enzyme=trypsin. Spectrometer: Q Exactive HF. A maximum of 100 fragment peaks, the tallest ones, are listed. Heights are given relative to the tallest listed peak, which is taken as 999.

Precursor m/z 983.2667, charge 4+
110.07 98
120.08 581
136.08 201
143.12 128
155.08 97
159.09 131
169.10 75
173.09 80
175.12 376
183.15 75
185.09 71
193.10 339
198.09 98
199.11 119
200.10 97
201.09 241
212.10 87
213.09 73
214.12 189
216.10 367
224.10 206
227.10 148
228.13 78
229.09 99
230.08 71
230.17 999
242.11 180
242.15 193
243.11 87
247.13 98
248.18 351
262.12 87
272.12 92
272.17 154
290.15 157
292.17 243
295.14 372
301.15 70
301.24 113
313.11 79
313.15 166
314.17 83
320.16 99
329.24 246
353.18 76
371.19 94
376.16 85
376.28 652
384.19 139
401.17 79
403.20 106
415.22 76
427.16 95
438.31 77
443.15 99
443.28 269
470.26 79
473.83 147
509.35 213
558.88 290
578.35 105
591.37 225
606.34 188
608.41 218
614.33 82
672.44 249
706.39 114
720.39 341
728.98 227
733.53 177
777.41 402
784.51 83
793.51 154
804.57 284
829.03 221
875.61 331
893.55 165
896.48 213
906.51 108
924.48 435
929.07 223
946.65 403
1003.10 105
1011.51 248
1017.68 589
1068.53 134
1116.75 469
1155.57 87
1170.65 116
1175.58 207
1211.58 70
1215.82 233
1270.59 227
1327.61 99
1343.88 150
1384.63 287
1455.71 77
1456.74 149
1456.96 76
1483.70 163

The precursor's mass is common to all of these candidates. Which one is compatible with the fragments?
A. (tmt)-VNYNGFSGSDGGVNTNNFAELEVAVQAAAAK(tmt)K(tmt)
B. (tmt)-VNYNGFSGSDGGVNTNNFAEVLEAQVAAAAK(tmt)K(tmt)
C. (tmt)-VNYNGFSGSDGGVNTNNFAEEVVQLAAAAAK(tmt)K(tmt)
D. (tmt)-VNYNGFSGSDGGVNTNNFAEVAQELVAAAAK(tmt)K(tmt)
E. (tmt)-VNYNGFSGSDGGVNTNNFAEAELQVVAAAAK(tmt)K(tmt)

E, peptide (tmt)-VNYNGFSGSDGGVNTNNFAEAELQVVAAAAK(tmt)K(tmt). For the b and y ions, the match counts are 25 for A, 27 for B, 25 for C, 27 for D and 34 for E.

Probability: 99%
Peak identities: 120.08 immonium F, 136.08 immonium Y, 173.09 internal AE-CO, 198.09 internal NT-H2O, 201.09 internal AE, 214.12 internal VN, 216.10 internal NT, 228.13 internal QV, 229.09 internal NN, 230.08 internal DGG, 230.17 intact tag, 242.15 internal LQ, 262.12 internal NF, 272.12 internal AEA, 301.24 a(1), 314.17 internal AEL, 329.24 b(1), 353.18 internal ELQ-H2O, 371.19 internal ELQ, 376.16 internal NNF, 376.28 y(1), 401.17 internal AEAE, 438.31 y(4) 2+, 443.28 b(2), 470.26 internal ELQV, 473.83 y(5) 2+, 509.35 y(6) 2+, 558.88 y(7) 2+, 578.35 a(3), 606.34 b(3), 608.41 y(8) 2+, 672.44 y(9) 2+, 720.39 b(4), 728.98 y(10) 2+, 733.53 y(2), 777.41 b(5), 793.51 y(11) 2+, 804.57 y(3), 829.03 y(12) 2+, 875.61 y(4), 893.55 y(13) 2+, 896.48 a(6), 924.48 b(6), 929.07 y(14) 2+, 946.65 y(5), 1011.51 b(7), 1017.68 y(6), 1068.53 b(8), 1116.75 y(7), 1155.57 b(9), 1215.82 y(8), 1270.59 b(10), 1327.61 b(11), 1343.88 y(9), 1384.63 b(12), 1455.71 a(13), 1456.96 y(10), 1483.70 b(13)